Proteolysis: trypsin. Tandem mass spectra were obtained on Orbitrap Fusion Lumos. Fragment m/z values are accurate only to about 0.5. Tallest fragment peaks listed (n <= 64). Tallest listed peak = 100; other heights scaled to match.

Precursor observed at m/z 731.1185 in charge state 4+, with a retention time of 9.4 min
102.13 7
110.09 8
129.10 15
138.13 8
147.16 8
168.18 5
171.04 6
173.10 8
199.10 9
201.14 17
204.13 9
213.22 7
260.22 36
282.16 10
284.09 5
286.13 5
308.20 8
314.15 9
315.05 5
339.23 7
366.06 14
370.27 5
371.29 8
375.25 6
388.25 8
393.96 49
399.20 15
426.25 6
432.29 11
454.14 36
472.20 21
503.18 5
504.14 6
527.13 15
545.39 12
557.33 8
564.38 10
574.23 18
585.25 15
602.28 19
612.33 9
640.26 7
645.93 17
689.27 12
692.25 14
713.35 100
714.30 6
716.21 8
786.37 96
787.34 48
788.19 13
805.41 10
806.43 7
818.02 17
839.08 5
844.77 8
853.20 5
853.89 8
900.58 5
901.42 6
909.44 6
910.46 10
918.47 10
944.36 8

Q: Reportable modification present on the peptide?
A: No modification to report.

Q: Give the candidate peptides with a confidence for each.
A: AELIHQIEANKDQSGAESTIPDADQLK
Certainty: confident

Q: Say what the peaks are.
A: 110.09 -> imm. H, 129.10 -> y(1)-18, 147.16 -> y(1), 173.10 -> a(2), 201.14 -> b(2), 260.22 -> y(2), 286.13 -> a(3), 314.15 -> b(3), 370.27 -> y(3)-18, 371.29 -> y(3)-17, 388.25 -> y(3), 393.96 -> y(7)^2, 399.20 -> a(4), 557.33 -> y(5)-17, 564.38 -> b(5), 574.23 -> y(5), 689.27 -> y(6), 692.25 -> b(6), 716.21 -> y(14)^2, 786.37 -> y(7), 787.34 -> y(7) isotope, 805.41 -> b(7), 818.02 -> b(15)^2, 853.89 -> b(16)^2

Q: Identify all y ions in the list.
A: y1, y2, y3, y5, y6, y7 and y14.